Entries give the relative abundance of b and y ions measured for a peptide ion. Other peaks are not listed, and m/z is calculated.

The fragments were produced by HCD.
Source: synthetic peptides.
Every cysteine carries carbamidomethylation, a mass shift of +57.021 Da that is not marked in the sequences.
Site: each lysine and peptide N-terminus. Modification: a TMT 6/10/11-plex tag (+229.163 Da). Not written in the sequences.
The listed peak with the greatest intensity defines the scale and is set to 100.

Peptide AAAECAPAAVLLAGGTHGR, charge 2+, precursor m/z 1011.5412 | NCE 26
Mz=175.119; i=11; id=y1
Mz=232.140; i=7; id=y2
Mz=301.207; i=38; id=b1
Mz=369.199; i=7; id=y3
Mz=372.244; i=40; id=b2
Mz=443.282; i=33; id=b3
Mz=470.247; i=3; id=y4
Mz=527.268; i=4; id=y5
Mz=572.324; i=47; id=b4
Mz=584.290; i=15; id=y6
Mz=655.327; i=19; id=y7
Mz=732.355; i=52; id=b5
Mz=768.411; i=15; id=y8
Mz=803.392; i=63; id=b6
Mz=881.495; i=20; id=y9
Mz=895.975; i=2; id=b17 2+
Mz=900.445; i=3; id=b7
Mz=924.485; i=5; id=b18 2+
Mz=971.482; i=13; id=b8
Mz=980.564; i=17; id=y10
Mz=1042.519; i=22; id=b9
Mz=1051.601; i=11; id=y11
Mz=1122.638; i=6; id=y12
Mz=1141.587; i=23; id=b10
Mz=1219.691; i=100; id=y13
Mz=1254.671; i=16; id=b11
Mz=1290.728; i=29; id=y14
Mz=1367.755; i=13; id=b12
Mz=1438.793; i=9; id=b13
Mz=1450.758; i=35; id=y15
Mz=1495.814; i=2; id=b14
Mz=1579.801; i=20; id=y16
Mz=1650.838; i=21; id=y17
Mz=1653.883; i=2; id=b16
Mz=1721.875; i=20; id=y18
Mz=1847.964; i=5; id=b18

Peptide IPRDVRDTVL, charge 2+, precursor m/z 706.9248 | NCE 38
Mz=132.102; i=2; id=y1
Mz=231.170; i=4; id=y2
Mz=343.254; i=50; id=b1
Mz=483.806; i=18; id=b6 2+
Mz=535.801; i=25; id=y9 2+
Mz=541.319; i=38; id=b7 2+
Mz=591.843; i=11; id=b8 2+
Mz=596.408; i=6; id=b3
Mz=603.346; i=3; id=y5
Mz=641.377; i=21; id=b9 2+
Mz=702.414; i=100; id=y6
Mz=711.435; i=75; id=b4
Mz=817.441; i=8; id=y7
Mz=1070.595; i=11; id=y9

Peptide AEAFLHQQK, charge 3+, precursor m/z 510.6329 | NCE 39
Mz=301.207; i=6; id=b1
Mz=376.276; i=37; id=y1
Mz=385.230; i=19; id=y4 2+
Mz=430.250; i=16; id=b2
Mz=441.772; i=2; id=y5 2+
Mz=449.753; i=9; id=b6 2+
Mz=501.287; i=56; id=b3
Mz=504.334; i=50; id=y2
Mz=513.782; i=8; id=b7 2+
Mz=515.306; i=2; id=y6 2+
Mz=577.811; i=2; id=b8 2+
Mz=632.393; i=42; id=y3
Mz=648.355; i=100; id=b4
Mz=761.440; i=65; id=b5
Mz=769.452; i=12; id=y4
Mz=882.536; i=2; id=y5
Mz=898.498; i=4; id=b6

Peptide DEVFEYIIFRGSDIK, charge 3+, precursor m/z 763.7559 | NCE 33
Mz=345.197; i=23; id=b1
Mz=376.276; i=23; id=y1
Mz=474.240; i=31; id=b2
Mz=489.360; i=85; id=y2
Mz=573.308; i=15; id=b3
Mz=720.377; i=15; id=b4
Mz=720.924; i=31; id=y10 2+
Mz=748.440; i=46; id=y5
Mz=771.414; i=15; id=b10 2+
Mz=849.419; i=46; id=b5
Mz=858.980; i=15; id=y12 2+
Mz=900.954; i=100; id=b13 2+
Mz=908.514; i=15; id=y13 2+
Mz=973.035; i=23; id=y14 2+
Mz=1012.482; i=31; id=b6
Mz=1125.567; i=15; id=b7